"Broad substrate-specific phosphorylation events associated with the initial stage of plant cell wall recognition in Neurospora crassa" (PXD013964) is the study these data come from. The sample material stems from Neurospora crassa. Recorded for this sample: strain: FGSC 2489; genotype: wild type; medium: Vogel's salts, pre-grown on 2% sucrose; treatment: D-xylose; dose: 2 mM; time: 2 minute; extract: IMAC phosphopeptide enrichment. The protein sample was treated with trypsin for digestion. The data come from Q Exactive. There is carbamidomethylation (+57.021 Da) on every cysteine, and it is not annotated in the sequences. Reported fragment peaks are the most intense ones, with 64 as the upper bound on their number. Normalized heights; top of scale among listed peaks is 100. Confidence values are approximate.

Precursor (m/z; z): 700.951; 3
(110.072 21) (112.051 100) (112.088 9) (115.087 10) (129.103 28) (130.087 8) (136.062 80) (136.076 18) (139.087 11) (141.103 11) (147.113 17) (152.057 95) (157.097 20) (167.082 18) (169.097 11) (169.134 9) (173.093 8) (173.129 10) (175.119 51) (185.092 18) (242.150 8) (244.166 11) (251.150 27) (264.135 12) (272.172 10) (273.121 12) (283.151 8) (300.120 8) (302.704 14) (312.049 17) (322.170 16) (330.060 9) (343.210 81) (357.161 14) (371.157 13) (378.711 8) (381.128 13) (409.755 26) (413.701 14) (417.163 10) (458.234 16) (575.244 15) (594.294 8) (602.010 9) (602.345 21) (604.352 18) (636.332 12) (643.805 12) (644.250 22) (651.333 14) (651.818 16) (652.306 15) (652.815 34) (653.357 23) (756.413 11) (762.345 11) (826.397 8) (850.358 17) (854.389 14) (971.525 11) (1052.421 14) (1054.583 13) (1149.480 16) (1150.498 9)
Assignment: GRS[Phospho]PPS[Phospho]PLPSDGGYDDPAR
Estimated confidence: 0.99
Chemical formula: C82H127N25O36P2
Calculated monoisotopic mass: 2099.8351 Da
Matched intensity: 25%
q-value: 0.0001
Measured neutral mass: 2099.831 Da
Explained peaks: imm. R-NH3 = 112.088, imm. Y = 136.076, y1 = 175.119, b3-H3PO4 = 283.151, int. PSD = 300.120, y3 = 343.210, b7-H3PO4^2 = 371.157, b3 = 381.128, y4 = 458.234, b5 = 575.244, b6-H3PO4 = 644.250, y8 = 850.358, b8-H3PO4 = 854.389, y10 = 1052.421, y11 = 1149.480